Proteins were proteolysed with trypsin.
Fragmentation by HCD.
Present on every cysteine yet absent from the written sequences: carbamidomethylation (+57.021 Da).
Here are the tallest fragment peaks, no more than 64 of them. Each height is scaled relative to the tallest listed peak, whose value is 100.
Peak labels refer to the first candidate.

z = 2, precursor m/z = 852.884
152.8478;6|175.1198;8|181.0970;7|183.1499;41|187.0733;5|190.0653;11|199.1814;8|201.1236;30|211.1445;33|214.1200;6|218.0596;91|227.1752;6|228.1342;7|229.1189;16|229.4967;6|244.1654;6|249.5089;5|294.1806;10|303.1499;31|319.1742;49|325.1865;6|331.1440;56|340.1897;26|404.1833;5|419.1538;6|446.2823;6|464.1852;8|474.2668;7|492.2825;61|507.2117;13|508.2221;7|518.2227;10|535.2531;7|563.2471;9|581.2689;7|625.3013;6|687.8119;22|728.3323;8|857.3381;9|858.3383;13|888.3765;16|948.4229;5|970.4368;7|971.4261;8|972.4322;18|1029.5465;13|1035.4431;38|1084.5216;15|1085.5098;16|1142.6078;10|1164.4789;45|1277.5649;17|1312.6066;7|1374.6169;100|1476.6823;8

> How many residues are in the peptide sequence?
The peptide has 14 residues.

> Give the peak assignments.
| m/z | ion |
|---|---|
| 175.12 | y1 +R |
| 319.17 | y3 +GS |
| 581.27 | y5 +FD |
| 728.33 | y6 +F |
| 888.38 | y7 +C |
| 1035.44 | y8 +F |
| 518.22 | y8^2 |
| 1164.48 | y9 +E |
| 1277.56 | y10 +L |
| 1374.62 | y11 +P |
| 687.81 | y11^2 |
| 218.06 | b2 +CG |
| 331.14 | b3 +I |
| 190.07 | a2 |
| 303.15 | a3 |
| 183.15 | internal-IP-28 |
| 211.14 | internal-IP |
| 340.19 | internal-PLE |

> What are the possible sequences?
CGIPLEFCFFDGSR, 99%

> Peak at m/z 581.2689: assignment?
It is y5 at m/z 581.2689: the last 5 residues (FDGSR), charge 1+.

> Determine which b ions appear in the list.
b2 and b3.

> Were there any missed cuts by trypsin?
Zero.